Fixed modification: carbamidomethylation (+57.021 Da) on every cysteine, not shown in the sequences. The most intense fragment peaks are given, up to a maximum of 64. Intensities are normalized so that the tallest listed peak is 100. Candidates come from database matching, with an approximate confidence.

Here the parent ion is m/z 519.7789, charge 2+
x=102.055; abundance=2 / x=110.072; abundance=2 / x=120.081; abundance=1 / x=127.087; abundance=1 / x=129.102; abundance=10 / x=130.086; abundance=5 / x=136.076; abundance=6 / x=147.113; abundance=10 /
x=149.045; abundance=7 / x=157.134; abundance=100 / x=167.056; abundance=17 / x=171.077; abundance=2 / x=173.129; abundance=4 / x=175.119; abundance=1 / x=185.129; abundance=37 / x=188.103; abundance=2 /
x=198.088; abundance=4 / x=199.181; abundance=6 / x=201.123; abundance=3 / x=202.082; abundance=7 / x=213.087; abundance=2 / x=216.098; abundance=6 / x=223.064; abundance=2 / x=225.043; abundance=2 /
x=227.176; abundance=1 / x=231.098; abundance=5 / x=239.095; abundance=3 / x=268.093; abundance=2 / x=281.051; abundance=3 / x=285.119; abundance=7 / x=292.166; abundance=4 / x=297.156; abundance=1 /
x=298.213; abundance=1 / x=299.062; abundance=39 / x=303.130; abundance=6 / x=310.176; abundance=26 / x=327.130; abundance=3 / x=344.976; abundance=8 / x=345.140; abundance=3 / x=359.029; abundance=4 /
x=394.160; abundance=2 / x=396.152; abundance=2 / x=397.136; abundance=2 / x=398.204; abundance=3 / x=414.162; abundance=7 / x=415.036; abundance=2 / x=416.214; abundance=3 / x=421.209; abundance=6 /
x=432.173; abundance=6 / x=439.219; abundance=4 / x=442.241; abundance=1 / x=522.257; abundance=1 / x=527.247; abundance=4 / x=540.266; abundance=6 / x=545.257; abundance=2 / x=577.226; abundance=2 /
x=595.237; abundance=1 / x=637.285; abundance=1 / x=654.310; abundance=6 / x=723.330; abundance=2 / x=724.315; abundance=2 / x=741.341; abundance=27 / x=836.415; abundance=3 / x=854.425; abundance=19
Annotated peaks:
- 147.11: y1
- 310.18: y2
- 439.22: y3
- 540.27: y4
- 654.31: y5
- 741.34: y6
- 854.43: y7
- 185.13: b2
- 298.21: b3
- 129.10: y1-H2O
- 130.09: y1-NH3
- 292.17: y2-H2O
- 421.21: y3-H2O
- 522.26: y4-H2O
- 637.29: y5-NH3
- 723.33: y6-H2O
- 724.32: y6-NH3
- 836.42: y7-H2O
- 157.13: a2
- 173.13: int. LS-CO
- 188.10: int. NT-CO
- 198.09: int. NT-H2O
- 199.18: int. LL-CO
- 201.12: int. LS
- 202.08: int. SN
- 213.09: int. TE-H2O
- 216.10: int. NT
- 227.18: int. LL
- 231.10: int. TE
- 285.12: int. SNT-H2O
- 303.13: int. SNT
- 327.13: int. NTE-H2O
- 345.14: int. NTE
- 394.16: int. TEY
- 416.21: int. LSNT
- 432.17: int. SNTE
- 102.06: imm. E
- 136.08: imm. Y
Sequences that fit:
#1 ALLSNTEYK, 99%
Modifications: none | Formula: C46H75N11O16 | Calculated mass: 1037.5393 Da | Mass error: +3.8 ppm | Backbone bonds with an ion: 7 of 8

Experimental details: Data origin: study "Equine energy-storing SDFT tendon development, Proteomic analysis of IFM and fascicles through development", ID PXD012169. Sampled organism(s): Equus caballus. Recorded for this sample: material: superficial digital flexor tendon interfascicular matrix. The digesting enzyme was trypsin. Acquired on Q Exactive.